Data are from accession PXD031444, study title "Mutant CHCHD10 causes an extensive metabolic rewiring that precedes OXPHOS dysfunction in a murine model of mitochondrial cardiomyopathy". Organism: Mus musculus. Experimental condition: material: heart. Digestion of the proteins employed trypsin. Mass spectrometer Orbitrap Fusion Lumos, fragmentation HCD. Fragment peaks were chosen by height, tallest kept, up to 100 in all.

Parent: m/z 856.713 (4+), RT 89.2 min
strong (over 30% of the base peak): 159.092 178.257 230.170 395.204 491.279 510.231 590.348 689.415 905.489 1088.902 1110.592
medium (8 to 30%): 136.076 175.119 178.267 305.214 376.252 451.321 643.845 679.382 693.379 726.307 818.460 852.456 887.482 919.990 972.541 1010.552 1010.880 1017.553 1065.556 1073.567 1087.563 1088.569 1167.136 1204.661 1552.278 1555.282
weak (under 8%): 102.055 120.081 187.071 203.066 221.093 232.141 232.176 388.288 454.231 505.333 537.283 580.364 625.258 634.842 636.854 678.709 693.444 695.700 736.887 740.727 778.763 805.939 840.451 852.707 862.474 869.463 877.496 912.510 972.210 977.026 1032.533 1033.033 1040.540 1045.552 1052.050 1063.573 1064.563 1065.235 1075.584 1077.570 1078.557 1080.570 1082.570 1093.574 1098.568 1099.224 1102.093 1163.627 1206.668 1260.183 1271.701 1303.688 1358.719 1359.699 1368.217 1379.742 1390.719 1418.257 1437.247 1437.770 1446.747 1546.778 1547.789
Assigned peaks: 175.12 y(1), 232.14 y(2), 395.20 y(3), 510.23 y(4), 625.26 y(5), 726.31 y(6), 1271.70 y(8), 1358.72 y(9), 736.89 y(10)(2+), 1017.55 y(12)(2+), 678.71 y(12)(3+), 1110.59 y(14)(2+), 740.73 y(14)(3+), 1167.14 y(15)(2+), 1260.18 y(16)(2+), 840.45 y(16)(3+), 1303.69 y(17)(2+), 869.46 y(17)(3+), 1368.22 y(18)(2+), 376.25 b(1), 491.28 b(2), 590.35 b(3), 689.42 b(4), 818.46 b(5), 905.49 b(6), 1204.66 b(8), 1390.72 b(10), 972.21 b(18)(3+), 1010.55 b(19)(3+), 1359.70 y(18)-17(2+), 887.48 b(6)-18, 1073.57 b(7)-18, 877.50 a(6), 852.46 precursor-17(4+), 187.07 int(GE), 221.09 int(YG), 102.06 Imm-E, 136.08 Imm-Y, 159.09 Imm-W, 305.21 intact tag, 852.71 precursor-17(4+) iso1, 972.54 b(18)(3+) iso1, 1010.88 b(19)(3+) iso1
Sequences that fit:
1) [TMTpro]-ADVVESWIGEK[TMTpro]ENSLK[TMTpro]TDDYGR - 99%
Chemical formula: C132[13C]21H242N32[15N]6O49 | Bonds covered: 18 of 21 | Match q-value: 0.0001 | Source protein: Spectrin alpha chain, non-erythrocytic 1 (Sptan1, P16546) | Taxon: Mus musculus | Measured neutral mass: 3422.823 Da | Residues the ladder does not order: G9-E10, K11-E12, L15-K16